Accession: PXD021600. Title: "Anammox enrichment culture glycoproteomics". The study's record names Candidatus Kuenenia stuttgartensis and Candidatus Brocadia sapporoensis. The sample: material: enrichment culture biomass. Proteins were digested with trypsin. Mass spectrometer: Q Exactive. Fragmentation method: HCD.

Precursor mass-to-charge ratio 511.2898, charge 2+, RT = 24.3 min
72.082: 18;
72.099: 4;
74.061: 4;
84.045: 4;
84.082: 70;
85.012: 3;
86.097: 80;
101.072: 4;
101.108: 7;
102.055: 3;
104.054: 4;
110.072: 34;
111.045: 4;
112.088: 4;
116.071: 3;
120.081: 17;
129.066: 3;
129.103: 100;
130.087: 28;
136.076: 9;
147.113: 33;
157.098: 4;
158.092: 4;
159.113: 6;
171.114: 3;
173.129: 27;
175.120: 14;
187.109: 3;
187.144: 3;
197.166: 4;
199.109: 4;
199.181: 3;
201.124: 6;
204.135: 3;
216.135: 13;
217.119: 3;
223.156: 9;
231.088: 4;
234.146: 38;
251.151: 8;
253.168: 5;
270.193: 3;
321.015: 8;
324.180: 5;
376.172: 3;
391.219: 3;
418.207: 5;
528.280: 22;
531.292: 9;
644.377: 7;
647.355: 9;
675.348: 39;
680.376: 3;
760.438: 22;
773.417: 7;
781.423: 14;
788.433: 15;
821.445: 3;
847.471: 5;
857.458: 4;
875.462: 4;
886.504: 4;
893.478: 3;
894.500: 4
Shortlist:
#1 IREEFISK: 99%
Formula: C46H76N12O14
Calculated monoisotopic mass: 1020.5604 Da
Precursor mass error: +4.5 ppm
Matched intensity: 66%
Backbone bonds with an ion: 5 of 7
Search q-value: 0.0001
Observed mass: 1020.565 Da
Order not fixed by the main ion series: I1-R2
Peak identities: 84.05 -> imm(E-H2O) | 84.08 -> imm(K-NH3) | 86.10 -> imm(L/I) | 101.11 -> imm(K) | 102.06 -> imm(E) | 112.09 -> imm(R-NH3) | 120.08 -> imm(F) | 129.10 -> y1-H2O | 130.09 -> y1-NH3 | 147.11 -> y1 | 216.14 -> y2-H2O | 217.12 -> y2-NH3 | 234.15 -> y2 | 253.17 -> b2-NH3 | 270.19 -> b2 | 528.28 -> b4 | 647.36 -> a5 | 675.35 -> b5 | 760.44 -> a6 | 788.43 -> b6 | 847.47 -> a7 | 857.46 -> b7-H2O | 875.46 -> b7